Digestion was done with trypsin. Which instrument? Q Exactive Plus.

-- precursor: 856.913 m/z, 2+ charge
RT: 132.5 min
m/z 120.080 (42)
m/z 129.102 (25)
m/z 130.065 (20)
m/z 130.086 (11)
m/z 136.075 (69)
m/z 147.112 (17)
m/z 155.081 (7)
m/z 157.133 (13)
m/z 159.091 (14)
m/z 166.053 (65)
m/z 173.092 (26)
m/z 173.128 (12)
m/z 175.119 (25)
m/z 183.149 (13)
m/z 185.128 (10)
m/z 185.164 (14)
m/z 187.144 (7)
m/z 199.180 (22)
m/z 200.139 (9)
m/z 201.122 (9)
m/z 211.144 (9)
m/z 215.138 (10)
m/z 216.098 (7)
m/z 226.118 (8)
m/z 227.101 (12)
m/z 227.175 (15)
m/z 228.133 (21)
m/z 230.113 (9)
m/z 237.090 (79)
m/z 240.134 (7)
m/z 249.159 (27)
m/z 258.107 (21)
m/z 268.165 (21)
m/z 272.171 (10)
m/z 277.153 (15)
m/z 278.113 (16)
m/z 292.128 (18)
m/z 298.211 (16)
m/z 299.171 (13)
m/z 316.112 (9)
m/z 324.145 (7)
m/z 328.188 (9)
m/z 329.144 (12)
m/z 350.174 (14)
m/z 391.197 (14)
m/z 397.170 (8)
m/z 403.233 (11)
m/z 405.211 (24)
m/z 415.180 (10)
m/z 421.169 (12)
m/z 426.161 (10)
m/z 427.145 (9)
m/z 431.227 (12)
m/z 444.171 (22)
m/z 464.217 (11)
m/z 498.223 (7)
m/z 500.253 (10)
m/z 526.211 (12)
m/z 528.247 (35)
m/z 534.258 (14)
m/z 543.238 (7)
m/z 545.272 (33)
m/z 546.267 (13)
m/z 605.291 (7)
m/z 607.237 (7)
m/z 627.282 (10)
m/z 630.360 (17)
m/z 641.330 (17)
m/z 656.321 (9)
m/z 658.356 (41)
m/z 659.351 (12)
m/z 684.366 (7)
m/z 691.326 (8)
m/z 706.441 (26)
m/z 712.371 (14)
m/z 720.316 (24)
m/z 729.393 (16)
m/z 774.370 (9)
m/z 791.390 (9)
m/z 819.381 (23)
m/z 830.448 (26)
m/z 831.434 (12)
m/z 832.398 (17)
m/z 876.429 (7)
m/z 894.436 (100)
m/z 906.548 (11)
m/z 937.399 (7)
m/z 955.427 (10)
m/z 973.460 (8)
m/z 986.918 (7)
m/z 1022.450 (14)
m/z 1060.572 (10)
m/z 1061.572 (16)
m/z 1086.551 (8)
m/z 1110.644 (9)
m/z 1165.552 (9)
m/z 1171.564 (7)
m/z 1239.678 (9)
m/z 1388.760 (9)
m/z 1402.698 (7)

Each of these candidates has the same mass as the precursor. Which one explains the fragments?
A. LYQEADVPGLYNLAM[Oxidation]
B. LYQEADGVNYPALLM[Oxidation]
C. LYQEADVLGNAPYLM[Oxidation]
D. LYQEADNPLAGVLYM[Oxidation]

Option A.

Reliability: 99%
Assigned peaks: 136.075 -> Imm-Y; 166.053 -> y1; 173.092 -> y2-64; 237.090 -> y2; 249.159 -> a2; 268.165 -> int. PGL; 277.153 -> b2; 299.171 -> int. NLA; 316.112 -> int. EAD; 329.144 -> int. QEA; 350.174 -> y3; 391.197 -> int. LYN; 405.211 -> b3; 415.180 -> int. EADV; 421.169 -> int. YQE; 431.227 -> int. PGLY; 444.171 -> int. QEAD; 464.217 -> y4; 534.258 -> b4; 545.272 -> int. PGLYN; 605.291 -> b5; 627.282 -> y5; 658.356 -> int. PGLYNL; 720.316 -> b6; 791.390 -> a7; 819.381 -> b7; 894.436 -> y8; 973.460 -> b9; 1086.551 -> b10